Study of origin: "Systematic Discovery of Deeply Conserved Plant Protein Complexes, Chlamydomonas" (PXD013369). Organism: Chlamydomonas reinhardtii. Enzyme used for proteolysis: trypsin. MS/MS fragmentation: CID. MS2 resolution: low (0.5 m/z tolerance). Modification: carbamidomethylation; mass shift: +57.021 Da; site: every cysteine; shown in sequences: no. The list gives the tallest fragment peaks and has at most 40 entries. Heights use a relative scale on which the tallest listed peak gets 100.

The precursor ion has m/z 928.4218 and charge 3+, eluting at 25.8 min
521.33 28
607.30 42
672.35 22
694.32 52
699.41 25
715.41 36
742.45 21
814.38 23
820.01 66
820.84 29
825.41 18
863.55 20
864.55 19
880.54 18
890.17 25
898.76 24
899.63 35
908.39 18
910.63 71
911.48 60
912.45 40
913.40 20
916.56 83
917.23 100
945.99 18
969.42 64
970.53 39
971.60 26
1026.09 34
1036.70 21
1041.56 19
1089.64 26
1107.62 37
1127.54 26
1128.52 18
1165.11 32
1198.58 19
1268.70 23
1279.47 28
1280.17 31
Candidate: LPGSSSAAAGNNGNGAASTASAGSMSGTTGSGK
Confidence in the match: highly likely
Calculated monoisotopic mass: 2782.2424 Da | Mass error: +0.4 ppm | Share of listed intensity explained: 36% | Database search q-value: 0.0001 | Protein: protein-serine/threonine phosphatase (CHLRE_04g218150v5, A0A2K3DU16) | Position in protein: 144-176 | Organism: Chlamydomonas reinhardtii | Order not shown by the fragments: L1-A9, G10-A17, S18-A20, S21-A22, G27-K33
Interpreted peaks: 820.01 b20-H2O 2+ | 969.42 y11 | 694.32 y8 | 607.30 y7 | 912.45 y10 | 970.53 y11 isotope | 1127.54 y13 | 699.41 b17 2+ | 1036.70 b25-H2O 2+ | 742.45 b9 | 863.55 b21-H2O 2+ | 1198.58 y14 or b14 | 908.39 b22 2+ | 1128.52 y13 isotope | 825.41 y9